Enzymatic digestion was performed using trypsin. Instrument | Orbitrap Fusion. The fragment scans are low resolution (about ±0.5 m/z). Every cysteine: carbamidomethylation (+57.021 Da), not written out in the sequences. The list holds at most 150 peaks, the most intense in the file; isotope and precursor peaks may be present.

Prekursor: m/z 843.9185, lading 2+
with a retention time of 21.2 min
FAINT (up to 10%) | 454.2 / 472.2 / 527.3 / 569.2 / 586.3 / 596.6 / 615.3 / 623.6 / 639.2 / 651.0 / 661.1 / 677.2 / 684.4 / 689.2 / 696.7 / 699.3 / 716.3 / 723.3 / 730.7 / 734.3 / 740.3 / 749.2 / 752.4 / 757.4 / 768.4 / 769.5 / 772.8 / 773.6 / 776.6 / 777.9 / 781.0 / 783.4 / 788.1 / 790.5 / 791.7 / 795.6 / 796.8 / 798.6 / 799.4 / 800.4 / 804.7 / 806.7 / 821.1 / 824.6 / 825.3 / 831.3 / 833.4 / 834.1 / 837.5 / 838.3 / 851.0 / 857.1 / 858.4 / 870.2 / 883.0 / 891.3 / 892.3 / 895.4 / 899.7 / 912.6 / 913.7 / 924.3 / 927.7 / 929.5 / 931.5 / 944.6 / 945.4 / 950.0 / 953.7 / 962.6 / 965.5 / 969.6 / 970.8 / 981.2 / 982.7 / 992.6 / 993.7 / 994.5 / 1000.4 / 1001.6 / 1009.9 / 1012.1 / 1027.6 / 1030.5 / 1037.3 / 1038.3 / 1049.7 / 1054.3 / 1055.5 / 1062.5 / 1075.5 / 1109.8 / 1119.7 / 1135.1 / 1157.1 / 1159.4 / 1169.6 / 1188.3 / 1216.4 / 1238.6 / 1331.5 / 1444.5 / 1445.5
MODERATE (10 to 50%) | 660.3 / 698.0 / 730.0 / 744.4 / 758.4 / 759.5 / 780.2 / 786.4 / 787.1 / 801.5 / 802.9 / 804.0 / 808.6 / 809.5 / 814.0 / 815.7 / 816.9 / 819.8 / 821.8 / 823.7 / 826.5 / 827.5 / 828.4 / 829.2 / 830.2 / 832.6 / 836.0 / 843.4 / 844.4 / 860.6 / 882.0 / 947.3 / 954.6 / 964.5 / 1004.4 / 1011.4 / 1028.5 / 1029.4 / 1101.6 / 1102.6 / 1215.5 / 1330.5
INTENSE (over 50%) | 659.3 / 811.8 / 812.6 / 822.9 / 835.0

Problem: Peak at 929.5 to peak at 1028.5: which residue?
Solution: The gap is 99.0, which matches valine (V), residue mass 99.1.

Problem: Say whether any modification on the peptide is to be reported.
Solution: Affirmative: oxidation on M7.

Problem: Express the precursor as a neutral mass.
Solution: 1685.822 Da, calculated as (m/z − 1.00728) × 2.

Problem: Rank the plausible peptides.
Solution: DIKDNPM[+15.9949]VVPLCNR 0.99

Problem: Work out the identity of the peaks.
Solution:
  454.2 b4-H2O+
  472.2 b4+
  569.2 b5-NH3+
  586.3 b5+
  659.3 y5+
  660.3 y5+ iso1
  730.0 y12++
  758.4 y6+
  759.5 y6+ iso1
  786.4 y13++
  835.0 p-H2O++
  929.5 b8+
  1004.4 y8+
  1028.5 b9+
  1029.4 b9+ iso1
  1101.6 y9+
  1215.5 y10+
  1216.4 y10+ iso1
  1238.6 b11+
  1330.5 y11+
  1331.5 y11+ iso1